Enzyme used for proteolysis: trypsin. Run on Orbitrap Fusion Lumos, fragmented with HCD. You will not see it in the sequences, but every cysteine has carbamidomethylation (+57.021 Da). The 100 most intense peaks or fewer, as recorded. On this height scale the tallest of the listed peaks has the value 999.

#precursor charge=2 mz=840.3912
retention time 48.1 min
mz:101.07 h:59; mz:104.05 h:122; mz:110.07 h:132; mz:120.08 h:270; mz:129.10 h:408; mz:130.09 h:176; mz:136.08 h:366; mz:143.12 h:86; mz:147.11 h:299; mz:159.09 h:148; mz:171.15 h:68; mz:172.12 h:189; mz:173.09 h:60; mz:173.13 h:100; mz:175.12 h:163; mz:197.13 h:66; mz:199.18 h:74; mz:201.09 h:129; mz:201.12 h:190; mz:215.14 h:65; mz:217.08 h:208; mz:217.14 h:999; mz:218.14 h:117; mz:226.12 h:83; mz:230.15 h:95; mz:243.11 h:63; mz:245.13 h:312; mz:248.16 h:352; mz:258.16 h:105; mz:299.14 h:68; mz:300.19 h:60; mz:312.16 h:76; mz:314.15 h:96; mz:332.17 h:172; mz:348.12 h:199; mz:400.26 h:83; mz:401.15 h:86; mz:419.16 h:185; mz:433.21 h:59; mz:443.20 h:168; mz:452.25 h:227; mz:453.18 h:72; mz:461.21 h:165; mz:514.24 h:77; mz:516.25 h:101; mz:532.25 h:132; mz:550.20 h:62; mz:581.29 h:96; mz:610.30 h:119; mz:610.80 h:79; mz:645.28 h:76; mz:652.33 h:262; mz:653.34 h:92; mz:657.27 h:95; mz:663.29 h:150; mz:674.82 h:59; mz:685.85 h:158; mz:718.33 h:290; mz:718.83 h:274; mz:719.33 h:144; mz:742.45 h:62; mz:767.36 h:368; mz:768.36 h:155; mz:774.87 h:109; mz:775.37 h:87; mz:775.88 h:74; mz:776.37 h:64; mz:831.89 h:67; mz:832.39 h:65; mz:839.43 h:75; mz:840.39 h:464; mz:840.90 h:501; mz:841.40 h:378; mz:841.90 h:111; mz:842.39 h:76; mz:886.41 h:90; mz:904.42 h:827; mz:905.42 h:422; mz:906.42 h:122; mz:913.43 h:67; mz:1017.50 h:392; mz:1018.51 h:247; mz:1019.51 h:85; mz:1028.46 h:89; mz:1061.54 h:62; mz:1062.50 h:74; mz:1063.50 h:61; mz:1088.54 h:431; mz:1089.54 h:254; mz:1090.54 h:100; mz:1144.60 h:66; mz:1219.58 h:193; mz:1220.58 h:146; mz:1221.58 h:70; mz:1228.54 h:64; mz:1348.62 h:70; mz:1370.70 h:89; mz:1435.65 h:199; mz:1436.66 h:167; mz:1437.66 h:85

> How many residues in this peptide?
Residues: 15.

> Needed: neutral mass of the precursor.
1678.768 Da [(m/z − 1.00728) × 2].

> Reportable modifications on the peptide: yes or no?
No, none.

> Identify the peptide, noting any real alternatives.
MLSEMAIHDAEGFTK
Match confidence: secure, 99%

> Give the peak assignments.
104.05 (imm(M)), 110.07 (imm(H)), 120.08 (imm(F)), 129.10 (y1-H2O+), 130.09 (y1-NH3+), 147.11 (y1+), 173.09 (internal AE-CO), 173.13 (internal LS-CO), 201.09 (internal AE), 201.12 (internal LS), 217.08 (internal SE), 217.14 (a2+), 218.14 (a2+ iso1), 230.15 (y2-H2O+), 245.13 (b2+), 248.16 (y2+), 314.15 (b3-H2O+), 332.17 (b3+), 348.12 (internal SEM), 419.16 (internal SEMA), 433.21 (a4+), 443.20 (b4-H2O+), 452.25 (y4+), 453.18 (internal HDAE), 461.21 (b4+), 581.29 (y5+), 610.30 (y11++), 610.80 (y11++ iso1), 645.28 (b6-H2O+), 652.33 (y6+), 653.34 (y6+ iso1), 663.29 (b6+), 674.82 (y12++), 718.33 (y13++), 718.83 (y13++ iso1), 719.33 (y13++ iso2), 767.36 (y7+), 768.36 (y7+ iso1), 774.87 (y14++), 775.37 (y14++ iso1), 775.88 (y14++ iso2), 776.37 (y14++ iso3), 840.39 (precursor++), 840.90 (precursor++ iso1), 841.40 (precursor++ iso2), 841.90 (precursor++ iso3), 886.41 (y8-H2O+), 904.42 (y8+), 905.42 (y8+ iso1), 906.42 (y8+ iso2), 913.43 (b8+), 1017.50 (y9+), 1018.51 (y9+ iso1), 1019.51 (y9+ iso2), 1028.46 (b9+), 1088.54 (y10+), 1089.54 (y10+ iso1), 1090.54 (y10+ iso2), 1219.58 (y11+), 1220.58 (y11+ iso1), 1221.58 (y11+ iso2), 1228.54 (b11+), 1348.62 (y12+), 1435.65 (y13+), 1436.66 (y13+ iso1), 1437.66 (y13+ iso2)

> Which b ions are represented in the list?
b2, b3, b4, b6, b8, b9 and b11.

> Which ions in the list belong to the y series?
y1, y2, y4, y5, y6, y7, y8, y9, y10, y11, y12, y13 and y14.

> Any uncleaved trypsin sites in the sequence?
No.